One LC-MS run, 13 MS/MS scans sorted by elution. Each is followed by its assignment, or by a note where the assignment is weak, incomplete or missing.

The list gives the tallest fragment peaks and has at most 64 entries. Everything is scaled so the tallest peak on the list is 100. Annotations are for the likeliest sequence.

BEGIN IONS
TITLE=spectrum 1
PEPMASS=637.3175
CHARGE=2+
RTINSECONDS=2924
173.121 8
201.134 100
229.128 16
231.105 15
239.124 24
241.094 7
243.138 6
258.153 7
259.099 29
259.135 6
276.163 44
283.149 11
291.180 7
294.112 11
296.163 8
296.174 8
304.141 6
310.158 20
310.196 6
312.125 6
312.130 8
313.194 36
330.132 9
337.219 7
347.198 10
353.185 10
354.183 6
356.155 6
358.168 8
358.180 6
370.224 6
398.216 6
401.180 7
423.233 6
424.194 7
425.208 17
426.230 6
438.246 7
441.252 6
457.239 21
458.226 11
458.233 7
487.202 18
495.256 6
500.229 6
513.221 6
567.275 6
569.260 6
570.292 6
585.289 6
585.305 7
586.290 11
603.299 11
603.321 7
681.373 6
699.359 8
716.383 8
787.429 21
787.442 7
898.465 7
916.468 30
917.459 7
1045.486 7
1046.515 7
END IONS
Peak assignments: y3 at 347.198, y4-H2O at 457.239, y4-NH3 at 458.226, b4 at 487.202, y5-H2O at 585.305, y5-NH3 at 586.290, y5 at 603.321, y6-NH3 at 699.359, y6 at 716.383, y7 at 787.429, y8-H2O at 898.465, y8 at 916.468
Putative peptide: DLEEALQQAKE
Estimated confidence: confident
Error: +0.5 ppm; Backbone bonds with an ion: 5 of 10; Measured neutral mass: 1272.620 Da

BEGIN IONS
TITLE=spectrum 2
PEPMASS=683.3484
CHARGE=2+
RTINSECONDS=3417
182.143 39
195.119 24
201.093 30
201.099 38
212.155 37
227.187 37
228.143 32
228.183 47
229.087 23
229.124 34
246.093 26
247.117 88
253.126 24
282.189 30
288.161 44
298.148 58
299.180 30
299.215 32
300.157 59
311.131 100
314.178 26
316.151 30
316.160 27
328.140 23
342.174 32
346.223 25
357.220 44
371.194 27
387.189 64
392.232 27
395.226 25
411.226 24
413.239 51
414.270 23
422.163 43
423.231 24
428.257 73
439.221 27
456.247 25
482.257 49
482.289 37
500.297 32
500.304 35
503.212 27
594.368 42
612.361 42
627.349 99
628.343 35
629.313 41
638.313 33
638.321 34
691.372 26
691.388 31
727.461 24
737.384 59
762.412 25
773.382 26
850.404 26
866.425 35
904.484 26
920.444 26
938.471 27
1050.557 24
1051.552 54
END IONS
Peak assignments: b3 at 316.151, b4-H2O at 411.226, b5-H2O at 482.257, b6 at 629.313, y5 at 638.313, y6 at 737.384, y7 at 866.425, y8-NH3 at 920.444, y9 at 1050.557
Putative peptide: DSIIAEVKAQYE
Estimated confidence: fairly confident
Error: -0.1 ppm; Backbone bonds with an ion: 4 of 11; Measured neutral mass: 1364.682 Da

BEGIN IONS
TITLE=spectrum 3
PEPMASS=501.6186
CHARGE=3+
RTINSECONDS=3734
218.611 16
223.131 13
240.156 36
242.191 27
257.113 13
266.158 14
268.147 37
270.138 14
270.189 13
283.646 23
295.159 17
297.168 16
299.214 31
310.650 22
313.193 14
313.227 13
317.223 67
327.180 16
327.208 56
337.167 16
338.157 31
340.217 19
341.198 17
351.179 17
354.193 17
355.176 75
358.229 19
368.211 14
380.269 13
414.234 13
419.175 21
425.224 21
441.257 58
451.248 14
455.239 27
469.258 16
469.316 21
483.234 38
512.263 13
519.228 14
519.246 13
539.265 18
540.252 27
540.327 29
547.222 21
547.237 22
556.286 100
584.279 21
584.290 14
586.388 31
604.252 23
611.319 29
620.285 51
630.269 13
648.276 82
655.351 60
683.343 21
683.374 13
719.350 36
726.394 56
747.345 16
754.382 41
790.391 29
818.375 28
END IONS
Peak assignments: y3 at 317.223, b3 at 419.175, b4-CH4SO at 483.234, b4 at 547.222, b5-CH4SO at 584.279, y6 at 586.388, a5 at 620.285, b5-H2O at 630.269, b5 at 648.276, b6-CH4SO at 683.343, a6 at 719.350, b6 at 747.345, b7-CH4SO at 754.382, a7 at 790.391, b7 at 818.375
Putative peptide: DM[Oxidation]RQTVAVGVIKAV
Estimated confidence: confident
Error: +3.5 ppm; Backbone bonds with an ion: 7 of 13; Measured neutral mass: 1501.834 Da

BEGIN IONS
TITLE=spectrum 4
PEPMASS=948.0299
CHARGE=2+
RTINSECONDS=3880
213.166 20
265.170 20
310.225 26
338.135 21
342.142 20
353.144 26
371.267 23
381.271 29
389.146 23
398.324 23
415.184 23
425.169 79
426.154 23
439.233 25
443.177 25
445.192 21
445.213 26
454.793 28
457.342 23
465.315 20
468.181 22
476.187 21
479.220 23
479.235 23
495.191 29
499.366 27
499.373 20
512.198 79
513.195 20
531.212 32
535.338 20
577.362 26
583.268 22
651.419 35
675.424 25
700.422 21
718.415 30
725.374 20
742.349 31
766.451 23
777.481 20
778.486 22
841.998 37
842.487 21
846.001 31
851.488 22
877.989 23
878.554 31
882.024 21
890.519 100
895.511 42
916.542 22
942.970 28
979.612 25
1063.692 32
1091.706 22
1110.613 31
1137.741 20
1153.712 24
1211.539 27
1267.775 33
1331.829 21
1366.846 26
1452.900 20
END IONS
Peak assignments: a4 at 415.184, b4-H2O at 425.169, b4 at 443.177, b5-H2O at 512.198, y11(2+) at 577.362, b7 at 742.349, y15(2+) at 777.481, y16(2+) at 841.998, b16-NH3(2+) at 851.488, y17-NH3(2+) at 882.024, y17(2+) at 890.519, b17(2+) at 895.511, b10 at 1110.613, y11 at 1153.712, y14 at 1452.900
Putative peptide: DPETSVLVLRKPGINVAS
Estimated confidence: fairly confident
Error: -3.8 ppm; Backbone bonds with an ion: 7 of 17; Measured neutral mass: 1894.045 Da

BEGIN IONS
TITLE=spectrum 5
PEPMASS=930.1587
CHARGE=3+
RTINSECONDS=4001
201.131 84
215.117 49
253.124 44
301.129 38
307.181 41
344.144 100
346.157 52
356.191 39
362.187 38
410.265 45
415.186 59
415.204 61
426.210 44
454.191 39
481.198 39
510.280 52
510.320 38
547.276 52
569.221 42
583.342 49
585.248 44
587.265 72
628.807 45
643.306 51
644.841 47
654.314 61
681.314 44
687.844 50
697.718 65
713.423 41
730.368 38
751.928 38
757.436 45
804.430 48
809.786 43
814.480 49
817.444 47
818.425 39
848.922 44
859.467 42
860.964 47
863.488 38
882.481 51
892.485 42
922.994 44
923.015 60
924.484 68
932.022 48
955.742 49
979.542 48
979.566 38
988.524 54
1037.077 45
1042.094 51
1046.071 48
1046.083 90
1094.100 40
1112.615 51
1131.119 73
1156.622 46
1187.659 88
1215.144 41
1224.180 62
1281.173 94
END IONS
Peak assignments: b3 at 344.144, b4 at 415.186, b6-NH3 at 569.221, b7-H2O at 681.314, y17(2+) at 882.481, y18-H2O(2+) at 923.015, prec-NH3(3+) at 924.484, y18(2+) at 932.022, y20-NH3(2+) at 1037.077, y23(2+) at 1187.659
Putative peptide: DIDANGILNVTATDKSTGKANKITITN
Estimated confidence: tentative
Measured neutral mass: 2787.454 Da

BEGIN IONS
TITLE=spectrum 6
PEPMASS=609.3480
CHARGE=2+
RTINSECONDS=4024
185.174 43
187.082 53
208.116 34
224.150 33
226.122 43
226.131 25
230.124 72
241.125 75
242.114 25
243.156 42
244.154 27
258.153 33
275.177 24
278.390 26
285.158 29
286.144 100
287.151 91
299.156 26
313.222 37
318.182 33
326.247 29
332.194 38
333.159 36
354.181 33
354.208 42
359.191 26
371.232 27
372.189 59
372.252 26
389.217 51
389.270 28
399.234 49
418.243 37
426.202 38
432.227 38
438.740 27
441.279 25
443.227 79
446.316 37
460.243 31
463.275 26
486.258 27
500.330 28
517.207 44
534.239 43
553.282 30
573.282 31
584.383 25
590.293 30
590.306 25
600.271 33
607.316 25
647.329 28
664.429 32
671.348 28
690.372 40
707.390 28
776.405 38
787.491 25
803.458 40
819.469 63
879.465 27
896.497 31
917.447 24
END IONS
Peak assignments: y2 at 275.177, b3 at 286.144, y3-NH3 at 372.189, y3 at 389.217, y4-NH3 at 443.227, y4 at 460.243, y5-NH3 at 590.293, y5 at 607.316, y7 at 819.469
Putative peptide: DAVLLVFANKQ
Estimated confidence: confident
Error: -0.1 ppm; Backbone bonds with an ion: 6 of 10; Measured neutral mass: 1216.681 Da

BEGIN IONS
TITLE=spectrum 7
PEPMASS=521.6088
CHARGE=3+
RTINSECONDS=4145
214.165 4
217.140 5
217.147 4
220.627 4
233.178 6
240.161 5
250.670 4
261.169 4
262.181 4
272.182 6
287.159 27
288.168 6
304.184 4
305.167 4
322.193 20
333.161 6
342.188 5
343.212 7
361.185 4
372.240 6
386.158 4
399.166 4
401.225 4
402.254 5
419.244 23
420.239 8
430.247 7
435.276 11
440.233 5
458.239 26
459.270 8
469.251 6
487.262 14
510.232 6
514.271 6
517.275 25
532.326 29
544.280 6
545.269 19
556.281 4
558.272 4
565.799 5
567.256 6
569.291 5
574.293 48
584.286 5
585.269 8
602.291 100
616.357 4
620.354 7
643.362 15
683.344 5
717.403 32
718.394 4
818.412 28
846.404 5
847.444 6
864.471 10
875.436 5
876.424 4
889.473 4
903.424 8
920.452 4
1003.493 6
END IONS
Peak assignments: internal-SVR at 343.212, y3 at 419.244, b4-H2O at 440.233, b4 at 458.239, a5 at 517.275, y4 at 532.326, y10-H2O(2+) at 544.280, b5 at 545.269, a6 at 574.293, b6-H2O at 584.286, b6-NH3 at 585.269, b6 at 602.291, y5-NH3 at 643.362, y6 at 717.403, a8 at 818.412, b8 at 846.404, y7-NH3 at 847.444, y7 at 864.471, a9 at 875.436, b9 at 903.424
Putative peptide: DSVRSGPFGQIFRP
Estimated confidence: tentative
Not ruled out: DSVRSGPFGQLFRP (tentative)
Measured neutral mass: 1561.805 Da

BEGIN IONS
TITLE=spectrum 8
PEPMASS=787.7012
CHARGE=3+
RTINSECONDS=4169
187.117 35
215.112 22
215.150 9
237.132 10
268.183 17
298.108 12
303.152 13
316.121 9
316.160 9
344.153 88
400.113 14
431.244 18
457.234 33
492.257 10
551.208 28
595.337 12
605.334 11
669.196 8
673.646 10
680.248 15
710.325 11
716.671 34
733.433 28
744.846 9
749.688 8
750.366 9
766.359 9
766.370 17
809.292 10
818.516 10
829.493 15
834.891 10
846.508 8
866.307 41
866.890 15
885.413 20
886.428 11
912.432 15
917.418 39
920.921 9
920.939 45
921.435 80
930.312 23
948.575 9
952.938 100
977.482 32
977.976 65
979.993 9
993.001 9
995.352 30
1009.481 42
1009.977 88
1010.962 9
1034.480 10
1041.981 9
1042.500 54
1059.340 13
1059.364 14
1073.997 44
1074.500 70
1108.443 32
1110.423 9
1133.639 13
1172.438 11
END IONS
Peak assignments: b4 at 457.234, internal-ATYR at 492.257, y5-CH4SO at 551.208, b10(2+) at 595.337, y6-CH4SO at 680.248, prec-CH4SO(3+) at 766.370, y7-CH4SO at 809.292, y14-CH4SO(2+) at 834.891, y14(2+) at 866.890, y15(2+) at 917.418, y16-CH4SO(2+) at 920.939, y16-CH4SO(2+)+i at 921.435, y8 at 930.312, y16(2+) at 952.938, y17-CH4SO(2+) at 977.482, y17-CH4SO(2+)+i at 977.976, y9-CH4SO at 995.352, y17(2+) at 1009.481, y17(2+)+i at 1009.977, y9 at 1059.364, y18(2+) at 1073.997, y18(2+)+i at 1074.500, y10-CH4SO at 1108.443, y10 at 1172.438
Putative peptide: DVEIATYRKLLEGEEC[+45.9877]RM[+15.9949]SG
Estimated confidence: fairly confident
Measured neutral mass: 2360.082 Da

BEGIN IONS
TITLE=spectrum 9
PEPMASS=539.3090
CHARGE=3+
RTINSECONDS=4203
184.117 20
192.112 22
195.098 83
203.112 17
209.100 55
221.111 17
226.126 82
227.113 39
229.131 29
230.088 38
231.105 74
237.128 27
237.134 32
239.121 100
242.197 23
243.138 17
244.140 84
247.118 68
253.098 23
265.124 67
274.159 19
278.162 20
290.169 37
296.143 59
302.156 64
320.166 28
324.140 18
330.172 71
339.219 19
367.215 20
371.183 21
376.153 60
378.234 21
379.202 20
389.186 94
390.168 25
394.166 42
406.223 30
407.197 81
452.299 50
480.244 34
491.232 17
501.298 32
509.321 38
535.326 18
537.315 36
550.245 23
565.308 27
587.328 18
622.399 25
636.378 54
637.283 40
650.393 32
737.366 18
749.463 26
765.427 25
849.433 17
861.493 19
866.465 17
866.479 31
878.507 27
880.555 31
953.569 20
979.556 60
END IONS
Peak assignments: b3-H2O(2+) at 195.098, a3 at 379.202, b3-H2O at 389.186, b3-NH3 at 390.168, b3 at 407.197, b5 at 637.283, y7-H2O at 749.463, b7 at 849.433, y8 at 880.555
Putative peptide: DKYTEVLKTHGLLV
Estimated confidence: fairly confident
Error: +4.4 ppm; Backbone bonds with an ion: 4 of 13; Measured neutral mass: 1614.905 Da

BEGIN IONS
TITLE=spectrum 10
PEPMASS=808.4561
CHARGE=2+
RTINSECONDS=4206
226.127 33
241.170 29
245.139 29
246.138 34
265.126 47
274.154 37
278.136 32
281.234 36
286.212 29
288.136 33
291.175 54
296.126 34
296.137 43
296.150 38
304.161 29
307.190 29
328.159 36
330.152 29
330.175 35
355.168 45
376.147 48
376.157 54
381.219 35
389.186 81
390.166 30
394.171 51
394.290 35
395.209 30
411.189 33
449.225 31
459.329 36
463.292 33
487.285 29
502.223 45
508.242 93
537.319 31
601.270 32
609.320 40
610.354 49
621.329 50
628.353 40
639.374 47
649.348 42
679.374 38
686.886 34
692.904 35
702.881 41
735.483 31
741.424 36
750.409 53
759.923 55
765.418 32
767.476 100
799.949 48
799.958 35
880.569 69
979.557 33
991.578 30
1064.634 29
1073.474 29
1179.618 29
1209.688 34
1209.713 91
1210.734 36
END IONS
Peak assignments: b3-H2O at 389.186, b3-NH3 at 390.166, b4 at 508.242, y6 at 639.374, y12(2+) at 686.886, y7 at 767.476, prec-NH3(2+) at 799.949, y8 at 880.569, y11 at 1209.713
Putative peptide: DKYTEVLKTHGLLV
Estimated confidence: fairly confident
Error: -0.3 ppm; Backbone bonds with an ion: 6 of 13; Measured neutral mass: 1614.898 Da

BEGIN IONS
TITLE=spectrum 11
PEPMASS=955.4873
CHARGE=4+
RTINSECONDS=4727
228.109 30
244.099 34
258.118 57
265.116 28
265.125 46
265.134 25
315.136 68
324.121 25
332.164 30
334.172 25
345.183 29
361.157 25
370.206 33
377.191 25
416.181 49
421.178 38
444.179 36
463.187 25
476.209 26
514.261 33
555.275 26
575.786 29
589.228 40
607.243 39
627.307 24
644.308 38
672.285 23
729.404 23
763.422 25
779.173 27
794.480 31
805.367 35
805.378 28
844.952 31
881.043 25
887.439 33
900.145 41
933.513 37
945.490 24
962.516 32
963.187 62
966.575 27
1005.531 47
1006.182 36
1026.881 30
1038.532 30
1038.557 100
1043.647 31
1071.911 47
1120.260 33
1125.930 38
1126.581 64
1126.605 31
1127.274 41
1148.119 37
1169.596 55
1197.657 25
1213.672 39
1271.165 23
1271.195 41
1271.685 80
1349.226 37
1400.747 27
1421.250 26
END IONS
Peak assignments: b3 at 244.099, b4 at 315.136, y4 at 345.183, a5 at 416.181, internal-GAEY at 421.178, b5 at 444.179, internal-TTME at 463.187, b6-H2O at 589.228, b6 at 607.243, b8 at 805.378, y28(3+) at 933.513, y29(3+) at 962.516, y20(2+) at 966.575, y30(3+) at 1005.531, y31(3+) at 1038.557, y33(3+) at 1125.930, y24(2+) at 1197.657, y25(2+) at 1271.195, y27(2+) at 1349.226
Putative peptide: DAGAEYVVESTGVFTTMEKAGAHLQGGAKRVIISAPSA
Estimated confidence: fairly confident
Error: -2.8 ppm; Backbone bonds with an ion: 13 of 37; Measured neutral mass: 3817.920 Da

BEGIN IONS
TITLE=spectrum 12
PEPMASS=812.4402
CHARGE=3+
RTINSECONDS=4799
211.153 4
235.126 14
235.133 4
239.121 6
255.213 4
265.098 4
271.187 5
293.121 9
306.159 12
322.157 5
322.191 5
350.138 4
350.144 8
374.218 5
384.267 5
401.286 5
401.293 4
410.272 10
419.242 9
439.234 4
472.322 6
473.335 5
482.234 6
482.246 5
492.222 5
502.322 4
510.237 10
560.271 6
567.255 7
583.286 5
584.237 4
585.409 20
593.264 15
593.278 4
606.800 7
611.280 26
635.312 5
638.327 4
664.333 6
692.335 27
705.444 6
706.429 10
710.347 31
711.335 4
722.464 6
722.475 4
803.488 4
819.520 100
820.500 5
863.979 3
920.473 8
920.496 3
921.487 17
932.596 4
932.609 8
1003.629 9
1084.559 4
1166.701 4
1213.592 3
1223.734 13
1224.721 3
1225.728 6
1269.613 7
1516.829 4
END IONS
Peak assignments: internal-PHA at 306.159, internal-YEG at 350.138, y3-NH3 at 384.267, y3 at 401.286, internal-ALPH at 419.242, internal-VTHT at 439.234, a5 at 482.234, b5-H2O at 492.222, y9(2+) at 502.322, b5 at 510.237, internal-PIYEG at 560.271, a6 at 583.286, y5 at 585.409, b6-H2O at 593.264, b11(2+) at 606.800, b6 at 611.280, b12(2+) at 635.312, b7-H2O at 692.335, y6-NH3 at 705.444, b7 at 710.347, y6 at 722.464, y7 at 819.520, b9 at 920.473, y8 at 932.609, y9 at 1003.629, y10 at 1166.701, y11 at 1223.734, b12 at 1269.613
Putative peptide: DGVTHTVPIYEGYALPHAILRL
Estimated confidence: confident
Error: -0.9 ppm; Backbone bonds with an ion: 12 of 21; Measured neutral mass: 2434.299 Da

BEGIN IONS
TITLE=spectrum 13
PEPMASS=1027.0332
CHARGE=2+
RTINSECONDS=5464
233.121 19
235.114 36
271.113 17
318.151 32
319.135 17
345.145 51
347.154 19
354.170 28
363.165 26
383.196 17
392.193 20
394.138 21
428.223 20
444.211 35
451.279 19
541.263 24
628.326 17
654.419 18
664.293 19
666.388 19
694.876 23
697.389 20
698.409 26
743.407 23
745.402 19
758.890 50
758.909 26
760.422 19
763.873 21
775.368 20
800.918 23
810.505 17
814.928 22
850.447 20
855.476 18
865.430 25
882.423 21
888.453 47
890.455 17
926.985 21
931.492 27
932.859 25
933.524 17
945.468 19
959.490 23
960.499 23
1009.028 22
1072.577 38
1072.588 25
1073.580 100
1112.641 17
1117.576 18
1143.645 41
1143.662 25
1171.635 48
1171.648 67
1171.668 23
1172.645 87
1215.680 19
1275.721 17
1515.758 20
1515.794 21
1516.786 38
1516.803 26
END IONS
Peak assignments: y3 at 354.170, b12-NH3(2+) at 628.326, b7 at 775.368, b16(2+) at 814.928, b17(2+) at 850.447, y9 at 882.423, b8 at 888.453, a9 at 931.492, b9 at 959.490, y19-H2O(2+) at 960.499, b10 at 1072.577, a11 at 1143.645, b11 at 1171.648, b11+i at 1172.645, b15 at 1515.794, b15+i at 1516.803
Putative peptide: DFAGVERLALVTGGEIASTF
Estimated confidence: fairly confident
Error: -0.4 ppm; Backbone bonds with an ion: 8 of 19; Measured neutral mass: 2052.052 Da

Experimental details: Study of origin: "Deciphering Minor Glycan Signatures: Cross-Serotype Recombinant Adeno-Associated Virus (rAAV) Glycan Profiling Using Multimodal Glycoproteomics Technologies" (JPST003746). Sample details: organism: adeno-associated virus (recombinant vector); strain: AAV serotype 5; material: purified recombinant AAV vector preparation. Protease for the digest: Asp-N. Instrument used: timsTOF fleX MALDI-2.